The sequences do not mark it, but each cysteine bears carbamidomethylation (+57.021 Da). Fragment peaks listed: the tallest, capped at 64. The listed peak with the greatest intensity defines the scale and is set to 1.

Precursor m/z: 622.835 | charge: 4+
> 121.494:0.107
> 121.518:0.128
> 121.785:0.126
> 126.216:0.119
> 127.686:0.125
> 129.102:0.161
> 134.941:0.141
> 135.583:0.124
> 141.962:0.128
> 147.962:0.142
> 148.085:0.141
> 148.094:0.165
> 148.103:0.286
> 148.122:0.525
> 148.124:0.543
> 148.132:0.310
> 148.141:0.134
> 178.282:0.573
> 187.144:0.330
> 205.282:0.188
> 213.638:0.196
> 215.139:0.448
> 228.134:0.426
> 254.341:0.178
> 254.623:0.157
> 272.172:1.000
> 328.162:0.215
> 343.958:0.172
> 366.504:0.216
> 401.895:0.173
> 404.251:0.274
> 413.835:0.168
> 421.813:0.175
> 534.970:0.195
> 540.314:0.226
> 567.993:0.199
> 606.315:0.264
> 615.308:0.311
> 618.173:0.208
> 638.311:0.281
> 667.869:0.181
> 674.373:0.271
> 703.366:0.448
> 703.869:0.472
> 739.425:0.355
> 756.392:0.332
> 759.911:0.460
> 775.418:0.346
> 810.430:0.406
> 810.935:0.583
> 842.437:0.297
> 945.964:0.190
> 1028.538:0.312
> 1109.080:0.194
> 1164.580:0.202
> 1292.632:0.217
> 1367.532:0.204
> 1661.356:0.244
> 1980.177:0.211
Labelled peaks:
404.251  y(3)
775.418  y(6)
1164.580  y(9)
1292.632  y(10)
703.366  y(11)^2
759.911  y(12)^2
810.430  y(13)^2
228.134  b(2)
540.314  b(5)
756.392  b(7)
129.102  y(1)-H2O
638.311  b(6)-NH3
328.162  internal QQA
703.869  y(11)^2 iso1
810.935  y(13)^2 iso1
Peptide: VQQAIDTITLLQM(+15.99)EIEELKEK, secure, 99%
Bonds covered: 10 of 20 | Source protein: Cell division protein ZapB (zapB, P0AF38) | Position in protein: 15-35 | Organism: Escherichia coli

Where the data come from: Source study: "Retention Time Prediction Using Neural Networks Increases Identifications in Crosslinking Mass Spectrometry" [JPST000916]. The sample was taken from Escherichia coli. Sample details: material: Fanconi anaemia monoubiquitin ligase complex; extract: SCX fractionation; fraction: SCX 25 to 28. Digestion was done with trypsin. Instrument used: Q Exactive.